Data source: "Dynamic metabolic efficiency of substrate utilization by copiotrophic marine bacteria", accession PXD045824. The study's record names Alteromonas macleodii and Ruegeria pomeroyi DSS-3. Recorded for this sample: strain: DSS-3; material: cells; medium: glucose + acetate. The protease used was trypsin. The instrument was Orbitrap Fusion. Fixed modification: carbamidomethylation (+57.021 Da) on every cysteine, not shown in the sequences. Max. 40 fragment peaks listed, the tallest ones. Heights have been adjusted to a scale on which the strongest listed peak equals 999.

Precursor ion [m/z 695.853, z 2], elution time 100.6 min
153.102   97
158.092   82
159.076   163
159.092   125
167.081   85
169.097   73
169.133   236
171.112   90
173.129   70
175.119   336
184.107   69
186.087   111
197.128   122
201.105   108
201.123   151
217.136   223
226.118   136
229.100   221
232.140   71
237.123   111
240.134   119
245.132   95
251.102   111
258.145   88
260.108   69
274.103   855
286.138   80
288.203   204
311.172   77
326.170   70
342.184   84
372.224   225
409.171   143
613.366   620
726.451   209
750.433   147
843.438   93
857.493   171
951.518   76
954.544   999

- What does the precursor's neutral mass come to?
  It comes to 1389.691 Da, via (m/z − 1.00728) × 2.

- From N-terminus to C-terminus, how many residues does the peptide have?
  12 residues.

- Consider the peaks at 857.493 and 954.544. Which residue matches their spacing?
  Spacing 97.051 -> proline (P), residue mass 97.053.

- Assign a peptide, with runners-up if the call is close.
  TGDYPMLPVEIR [firm, 99%]

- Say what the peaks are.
  y1-NH3+ = 158.092; b2+ = 159.076; int. PV-CO = 169.133; y1+ = 175.119; int. PV = 197.128; int. PM-CO = 201.105; int. ML-CO = 217.136; int. PM = 229.100; int. ML = 245.132; b3+ = 274.103; y2+ = 288.203; int. PVE = 326.170; int. PML = 342.184; y5+ = 613.366; y6+ = 726.451; y7+ = 857.493; y8+ = 954.544

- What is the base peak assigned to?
  Identity of m/z 954.544: y8+ - the last 8 residues (PMLPVEIR), charge 1+.

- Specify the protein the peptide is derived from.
  Transcriptional regulator, AraC family (SPO3615, Q5LME8, Ruegeria pomeroyi), residues 119 to 130.

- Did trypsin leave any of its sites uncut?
  The peptide contains none.

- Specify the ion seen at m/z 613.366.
  The peak at m/z 613.366 belongs to y5+, i.e. the last 5 residues (PVEIR), charge 1+.